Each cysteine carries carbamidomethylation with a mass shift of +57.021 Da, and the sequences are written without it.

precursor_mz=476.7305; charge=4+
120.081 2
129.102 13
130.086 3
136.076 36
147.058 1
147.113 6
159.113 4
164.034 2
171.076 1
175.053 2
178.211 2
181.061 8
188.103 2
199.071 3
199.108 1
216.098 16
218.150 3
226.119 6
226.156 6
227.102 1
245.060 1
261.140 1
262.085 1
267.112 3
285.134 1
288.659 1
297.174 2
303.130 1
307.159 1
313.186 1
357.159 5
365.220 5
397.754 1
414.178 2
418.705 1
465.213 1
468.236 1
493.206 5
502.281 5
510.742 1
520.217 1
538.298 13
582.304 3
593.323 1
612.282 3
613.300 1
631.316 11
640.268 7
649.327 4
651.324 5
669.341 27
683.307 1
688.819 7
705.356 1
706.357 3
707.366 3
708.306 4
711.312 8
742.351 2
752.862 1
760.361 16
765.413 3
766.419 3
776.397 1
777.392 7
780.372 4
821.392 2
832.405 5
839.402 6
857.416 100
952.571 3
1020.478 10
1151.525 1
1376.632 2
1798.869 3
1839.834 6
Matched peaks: 147.113 is y1 +K | 218.150 is y2 +A | 365.220 is y3 +F | 502.281 is y4 +H | 631.316 is y5 +E | 760.361 is y6 +E | 857.416 is y7 +P | 1020.478 is y8 +Y | 510.742 is y8^2 | 1151.525 is y9 +M | 1376.632 is y11 +PQ | 688.819 is y11^2 | 752.862 is y12^2 +K | 216.098 is b2 +SQ | 303.130 is b3 +S | 129.102 is y1-H2O | 130.086 is y1-NH3 | 307.159 is y5-H2O^2 | 742.351 is y6-H2O | 839.402 is y7-H2O | 1798.869 is y15-H2O | 199.071 is b2-NH3 | 188.103 is a2 | 199.108 is int. PE-CO | 226.119 is int. PQ | 226.156 is int. PK | 227.102 is int. PE | 285.134 is int. HF | 313.186 is int. SPK | 357.159 is int. PQM | 414.178 is int. EHF | 493.206 is int. PEEH | 582.304 is int. PKPQM | 711.312 is int. PEEHFA | 120.081 is F immonium | 136.076 is Y immonium
Candidate sequences:
#1 SQSPKPQMYPEEHFAK [confident, 99%]
Monoisotopic mass: 1902.8934 Da
Mass error: -0.3 ppm
Intensity explained: 67%
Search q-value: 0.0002
Protein: BAG domain-containing protein Samui isoform X1 (LOC113494748, A0A7E5VL35)
Precursor neutral mass: 1902.893 Da
Stretches of unproven order: S1-Q2, P6-Q7

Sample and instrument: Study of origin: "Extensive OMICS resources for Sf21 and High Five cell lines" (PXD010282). The study covers Spodoptera frugiperda and Trichoplusia ni. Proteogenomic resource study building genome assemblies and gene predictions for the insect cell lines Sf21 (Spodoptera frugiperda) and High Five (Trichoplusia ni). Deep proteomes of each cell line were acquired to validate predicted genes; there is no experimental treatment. Sample conditions: strain: High Five; material: cells; extract: tryptic peptides, high pH reversed-phase prefractionated; method: MaxQuant Andromeda peak list, HCD FTMS. The protease here was trypsin. Where isotope peaks gave a fragment's charge, it was converted to its singly charged m/z.